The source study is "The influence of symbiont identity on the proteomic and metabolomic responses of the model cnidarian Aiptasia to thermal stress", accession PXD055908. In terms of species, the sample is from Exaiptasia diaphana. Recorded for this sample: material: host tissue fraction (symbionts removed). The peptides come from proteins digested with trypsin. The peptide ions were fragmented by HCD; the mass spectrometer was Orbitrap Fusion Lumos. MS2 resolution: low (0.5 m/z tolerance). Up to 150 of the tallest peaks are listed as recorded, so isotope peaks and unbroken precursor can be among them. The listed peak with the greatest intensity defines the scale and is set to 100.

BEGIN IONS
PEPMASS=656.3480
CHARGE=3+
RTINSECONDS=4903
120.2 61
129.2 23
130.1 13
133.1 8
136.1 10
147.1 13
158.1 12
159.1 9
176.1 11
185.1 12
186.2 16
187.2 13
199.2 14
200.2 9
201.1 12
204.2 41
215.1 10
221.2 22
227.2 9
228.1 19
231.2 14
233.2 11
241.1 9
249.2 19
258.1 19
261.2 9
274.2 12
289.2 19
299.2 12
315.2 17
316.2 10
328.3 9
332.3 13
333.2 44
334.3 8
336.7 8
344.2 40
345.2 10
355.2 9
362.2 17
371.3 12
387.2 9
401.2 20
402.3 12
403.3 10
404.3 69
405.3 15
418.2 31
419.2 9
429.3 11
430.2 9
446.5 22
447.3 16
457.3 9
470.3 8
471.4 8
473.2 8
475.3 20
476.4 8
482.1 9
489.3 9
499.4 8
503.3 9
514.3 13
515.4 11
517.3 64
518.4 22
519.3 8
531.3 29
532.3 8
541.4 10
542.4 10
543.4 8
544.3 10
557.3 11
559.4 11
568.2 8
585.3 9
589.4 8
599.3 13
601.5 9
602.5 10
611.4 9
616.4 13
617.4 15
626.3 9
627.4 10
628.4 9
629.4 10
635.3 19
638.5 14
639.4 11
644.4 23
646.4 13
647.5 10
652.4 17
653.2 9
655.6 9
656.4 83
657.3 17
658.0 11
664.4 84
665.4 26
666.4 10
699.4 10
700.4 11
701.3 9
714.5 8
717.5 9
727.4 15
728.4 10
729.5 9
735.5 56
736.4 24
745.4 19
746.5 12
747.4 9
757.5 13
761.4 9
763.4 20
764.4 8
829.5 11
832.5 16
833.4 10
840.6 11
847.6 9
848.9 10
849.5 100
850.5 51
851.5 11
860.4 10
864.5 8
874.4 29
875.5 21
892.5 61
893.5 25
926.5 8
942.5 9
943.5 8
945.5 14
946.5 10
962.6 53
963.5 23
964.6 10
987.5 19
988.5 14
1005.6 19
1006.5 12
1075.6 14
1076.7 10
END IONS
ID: FTILC(+57.02)QELLNAFIAEGK
ID confidence: confident, 99%
Modifications: carbamidomethylation on C5 | Elemental formula: C90H143N21O26S | Calculated monoisotopic mass: 1966.0234 Da | Precursor mass error: -0.6 ppm | Matched intensity: 48% | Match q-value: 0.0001 | Protein: GH18 domain-containing protein (A0A913YJQ2) | Protein's organism: Exaiptasia diaphana | Order not shown by the fragments: F1-T2
What each peak is:
immonium F	120.2
y1-H2O	129.2
y1	147.1
y2-H2O	186.2
y2	204.2
a2	221.2
b2-H2O	231.2
b2	249.2
y3-H2O	315.2
y3	333.2
b3-H2O	344.2
b3	362.2
y4	404.3
y4+i	405.3
b4-H2O	457.3
b4	475.3
b4+i	476.4
b8²⁺	503.3
y5	517.3
y5+i	518.4
b5	635.3
b11²⁺	652.4
y6	664.4
y6+i	665.4
y7	735.5
y7+i	736.4
b6-H2O	745.4
b6-H2O+i	746.5
b6	763.4
b6+i	764.4
y8	849.5
y8+i	850.5
b7-H2O	874.4
b7	892.5
b7+i	893.5
y9	962.6
y9+i	963.5
b8	1005.6
b8+i	1006.5
y10	1075.6
y10+i	1076.7